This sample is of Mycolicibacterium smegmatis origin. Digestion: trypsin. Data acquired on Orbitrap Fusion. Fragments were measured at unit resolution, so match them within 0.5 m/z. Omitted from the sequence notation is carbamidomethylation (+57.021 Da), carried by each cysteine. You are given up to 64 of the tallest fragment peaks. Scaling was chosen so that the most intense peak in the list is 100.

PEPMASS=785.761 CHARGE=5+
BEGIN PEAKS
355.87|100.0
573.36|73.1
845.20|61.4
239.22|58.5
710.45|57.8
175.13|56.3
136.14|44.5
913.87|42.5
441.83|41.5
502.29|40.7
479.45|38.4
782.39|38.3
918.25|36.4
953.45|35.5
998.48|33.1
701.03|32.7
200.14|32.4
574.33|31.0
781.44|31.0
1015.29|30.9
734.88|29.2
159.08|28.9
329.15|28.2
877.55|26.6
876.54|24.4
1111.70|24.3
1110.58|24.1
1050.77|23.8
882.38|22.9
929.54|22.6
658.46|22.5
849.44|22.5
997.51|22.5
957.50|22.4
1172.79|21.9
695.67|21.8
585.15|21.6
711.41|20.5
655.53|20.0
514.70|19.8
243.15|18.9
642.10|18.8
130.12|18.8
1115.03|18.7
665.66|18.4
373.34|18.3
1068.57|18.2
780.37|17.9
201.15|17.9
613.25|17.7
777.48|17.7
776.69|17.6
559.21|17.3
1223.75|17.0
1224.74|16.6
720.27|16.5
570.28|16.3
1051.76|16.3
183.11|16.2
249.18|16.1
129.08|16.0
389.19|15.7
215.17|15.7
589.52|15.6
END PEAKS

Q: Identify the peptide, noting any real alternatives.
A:
1. (ac)-TIYEHDRVPAGWNDESGSDRTADGNAADTAHALVDR (confident, 99%)

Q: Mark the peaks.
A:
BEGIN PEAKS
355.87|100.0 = y6²⁺
573.36|73.1 = y5
845.20|61.4 = unknown
239.22|58.5 = unknown
710.45|57.8 = y6
175.13|56.3 = y1
136.14|44.5 = Y immonium
913.87|42.5 = unknown
441.83|41.5 = y8²⁺
502.29|40.7 = y4
479.45|38.4 = b7²⁺
782.39|38.3 = unknown
918.25|36.4 = unknown
953.45|35.5 = b26³⁺
998.48|33.1 = unknown
701.03|32.7 = y21³⁺
200.14|32.4 = unknown
574.33|31.0 = y5 M+1
781.44|31.0 = y7
1015.29|30.9 = b28³⁺
734.88|29.2 = unknown
159.08|28.9 = W immonium
329.15|28.2 = unknown
877.55|26.6 = y17²⁺
876.54|24.4 = unknown
1111.70|24.3 = unknown
1110.58|24.1 = unknown
1050.77|23.8 = y21²⁺
882.38|22.9 = y8 or y25³⁺
929.54|22.6 = b25³⁺ or a7
658.46|22.5 = unknown
849.44|22.5 = unknown
997.51|22.5 = y9
957.50|22.4 = b7
1172.79|21.9 = y23²⁺
695.67|21.8 = unknown
585.15|21.6 = unknown
711.41|20.5 = y6 M+1
655.53|20.0 = unknown
514.70|19.8 = unknown
243.15|18.9 = unknown
642.10|18.8 = unknown
130.12|18.8 = unknown
1115.03|18.7 = y22²⁺
665.66|18.4 = unknown
373.34|18.3 = unknown
1068.57|18.2 = y10
780.37|17.9 = unknown
201.15|17.9 = unknown
613.25|17.7 = unknown
777.48|17.7 = unknown
776.69|17.6 = unknown
559.21|17.3 = unknown
1223.75|17.0 = y34³⁺
1224.74|16.6 = unknown
720.27|16.5 = unknown
570.28|16.3 = y11²⁺
1051.76|16.3 = unknown
183.11|16.2 = unknown
249.18|16.1 = unknown
129.08|16.0 = unknown
389.19|15.7 = y3
215.17|15.7 = unknown
589.52|15.6 = unknown
END PEAKS

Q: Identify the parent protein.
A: Fatty acid synthase (MSMEI_4637, I7GCU8), residues 2 to 37.

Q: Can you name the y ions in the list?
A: y1, y3, y4, y5, y6, y7, y8, y9, y10, y11, y17, y21, y22, y23 and y34.

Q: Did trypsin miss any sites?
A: 2, located after R7 and R20.

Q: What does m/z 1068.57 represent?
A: m/z 1068.57 = y10; the last 10 residues (ADTAHALVDR), charge 1+.